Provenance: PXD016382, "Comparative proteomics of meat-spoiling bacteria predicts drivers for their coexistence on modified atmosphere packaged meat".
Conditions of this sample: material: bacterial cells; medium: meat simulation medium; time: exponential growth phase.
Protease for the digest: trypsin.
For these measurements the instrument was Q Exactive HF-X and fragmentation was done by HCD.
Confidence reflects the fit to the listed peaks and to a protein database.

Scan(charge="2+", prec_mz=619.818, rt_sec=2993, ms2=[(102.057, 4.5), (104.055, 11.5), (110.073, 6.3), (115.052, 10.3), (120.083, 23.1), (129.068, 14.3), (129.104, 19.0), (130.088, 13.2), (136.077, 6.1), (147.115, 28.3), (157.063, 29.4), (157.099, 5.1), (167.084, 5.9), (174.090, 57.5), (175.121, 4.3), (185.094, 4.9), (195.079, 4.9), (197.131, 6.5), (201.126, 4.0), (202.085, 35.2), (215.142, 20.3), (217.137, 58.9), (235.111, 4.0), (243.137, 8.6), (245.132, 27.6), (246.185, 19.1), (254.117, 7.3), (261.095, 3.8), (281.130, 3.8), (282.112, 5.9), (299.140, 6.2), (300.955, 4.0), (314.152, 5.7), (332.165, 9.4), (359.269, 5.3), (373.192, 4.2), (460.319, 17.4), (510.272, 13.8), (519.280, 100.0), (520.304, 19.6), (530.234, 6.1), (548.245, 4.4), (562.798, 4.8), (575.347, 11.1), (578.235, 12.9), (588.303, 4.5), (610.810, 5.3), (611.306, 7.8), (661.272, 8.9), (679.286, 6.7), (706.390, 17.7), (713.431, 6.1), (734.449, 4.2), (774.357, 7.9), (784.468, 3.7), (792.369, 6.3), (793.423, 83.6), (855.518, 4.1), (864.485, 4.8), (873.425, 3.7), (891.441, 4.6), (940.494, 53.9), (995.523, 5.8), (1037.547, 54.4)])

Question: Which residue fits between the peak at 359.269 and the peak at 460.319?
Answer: The gap is 101.050, which matches threonine (T), residue mass 101.048.

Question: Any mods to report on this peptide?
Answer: Nope.

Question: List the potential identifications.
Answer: NSPFSMDTIVK
Est. probability: 99%

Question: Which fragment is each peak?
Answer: 104.055 immonium M | 120.083 immonium F | 129.104 y1-H2O | 130.088 y1-NH3 | 147.115 y1 | 157.099 internal-SP-CO | 167.084 internal-SP-H2O | 174.090 a2 | 185.094 internal-SP | 197.131 internal-TI-H2O | 202.085 b2 | 215.142 internal-TI | 217.137 internal-PF-CO | 235.111 internal-FS | 245.132 internal-PF | 246.185 y2 | 281.130 b3-H2O | 282.112 b3-NH3 | 299.140 b3 | 314.152 internal-SPF-H2O | 332.165 internal-SPF | 359.269 y3 | 460.319 y4 | 510.272 y9-H2O++ | 519.280 y9++ | 562.798 y10++ | 575.347 y5 | 578.235 internal-PFSMD | 610.810 precursor-H2O++ | 611.306 precursor-NH3++ | 679.286 internal-PFSMDT | 706.390 y6 | 793.423 y7 | 940.494 y8 | 1037.547 y9

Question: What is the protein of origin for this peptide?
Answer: Cof-type HAD-IIB family hydrolase (MX635_03000, A0AAW8R8G9, Carnobacterium divergens), residues 195 to 205 (shared; other genes: 1).

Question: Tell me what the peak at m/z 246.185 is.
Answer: mz=246.185; ion=y2; description=the last 2 residues (VK), charge 1+

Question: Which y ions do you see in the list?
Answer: y1, y2, y3, y4, y5, y6, y7, y8, y9 and y10.